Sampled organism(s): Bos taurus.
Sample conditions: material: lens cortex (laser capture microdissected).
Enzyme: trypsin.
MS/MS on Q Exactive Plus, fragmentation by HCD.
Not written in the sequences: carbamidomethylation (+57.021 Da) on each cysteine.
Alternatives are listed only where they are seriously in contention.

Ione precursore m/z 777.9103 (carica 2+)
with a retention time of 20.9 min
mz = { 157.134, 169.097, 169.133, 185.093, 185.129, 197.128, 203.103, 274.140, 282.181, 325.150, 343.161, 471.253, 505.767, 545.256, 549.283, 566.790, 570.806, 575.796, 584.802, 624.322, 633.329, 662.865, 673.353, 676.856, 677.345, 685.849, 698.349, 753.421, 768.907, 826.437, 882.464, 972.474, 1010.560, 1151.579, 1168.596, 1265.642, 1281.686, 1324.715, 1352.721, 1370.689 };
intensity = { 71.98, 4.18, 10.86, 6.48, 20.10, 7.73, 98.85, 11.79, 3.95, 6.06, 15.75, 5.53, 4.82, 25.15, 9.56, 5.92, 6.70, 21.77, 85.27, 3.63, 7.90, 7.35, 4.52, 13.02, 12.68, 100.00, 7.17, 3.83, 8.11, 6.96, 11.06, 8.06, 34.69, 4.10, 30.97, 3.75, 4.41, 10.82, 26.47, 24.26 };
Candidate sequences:
1) AIPVSREEKPSSAPS (0.99)
Formula: C66H111N19O24
Mass error: +0.7 ppm
Matched intensity: 69%
Cleavages seen: 7 of 14
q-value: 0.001
Specificity: one end was not made by the enzyme
Annotated peaks:
* 203.103 = y2
* 274.140 = y3
* 545.256 = y6
* 673.353 = y7
* 1370.689 = y13
* 685.849 = y13^2
* 185.129 = b2
* 282.181 = b3
* 753.421 = b7
* 882.464 = b8
* 1010.560 = b9
* 1281.686 = b12
* 1352.721 = b13
* 676.856 = b13^2
* 185.093 = y2-H2O
* 343.161 = y4-H2O
* 157.134 = a2
* 1324.715 = a13
* 768.907 = precursor-H2O^2
* 169.097 = internal AP
* 169.133 = internal PV-CO
* 197.128 = internal PV
* 698.349 = internal PVSREE